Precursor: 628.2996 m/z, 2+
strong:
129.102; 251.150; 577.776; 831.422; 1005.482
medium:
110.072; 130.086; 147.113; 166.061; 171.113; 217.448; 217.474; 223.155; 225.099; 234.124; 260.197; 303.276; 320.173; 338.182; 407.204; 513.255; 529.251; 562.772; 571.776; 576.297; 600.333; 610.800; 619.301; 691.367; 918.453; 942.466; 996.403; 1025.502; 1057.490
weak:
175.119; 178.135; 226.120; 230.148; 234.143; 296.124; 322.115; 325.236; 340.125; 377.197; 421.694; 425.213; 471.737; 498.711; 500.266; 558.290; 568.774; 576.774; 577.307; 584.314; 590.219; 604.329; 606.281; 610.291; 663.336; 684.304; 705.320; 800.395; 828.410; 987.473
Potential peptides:
1) TPDGGHSSQEIK | 99%
Modified residues: none
Theoretical neutral mass: 1254.5840 Da
Error: +0.5 ppm
Share of listed intensity explained: 33%
Protein match: Rap1 GTPase-activating protein 2 (RAP1GAP2, Q684P5)
Protein positions: 593-604
Matched peaks:
Imm-H	110.072
y1-H2O	129.102
y1-NH3	130.086
y1	147.113
a2	171.113
y2	260.197
b3-H2O	296.124
y9++	471.737
b10++	498.711
y4-NH3	500.266
y10++	529.251
y11-H2O++	568.774
y11++	577.776
y5	604.329
p-H2O++	619.301
y6	691.367
y7	828.410
y9	942.466
b10	996.403
y10	1057.490
Probably co-isolated: LHSSPASPSSASK (2+), giving y2 234.143, b2 251.150, b3 338.182, b4 425.213, y6 576.297, y7 663.336, y9 831.422, y10 918.453, y11 1005.482

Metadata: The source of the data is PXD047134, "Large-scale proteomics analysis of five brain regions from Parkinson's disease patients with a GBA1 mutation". The sample was obtained from Homo sapiens. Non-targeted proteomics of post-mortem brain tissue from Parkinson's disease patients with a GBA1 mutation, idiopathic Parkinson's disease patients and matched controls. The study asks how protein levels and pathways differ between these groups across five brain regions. Conditions of this sample: material: brain tissue; clinical group: idiopathic Parkinson's disease. Proteins were subjected to digestion with trypsin. Spectra were acquired by HCD fragmentation; the instrument was Q Exactive HF.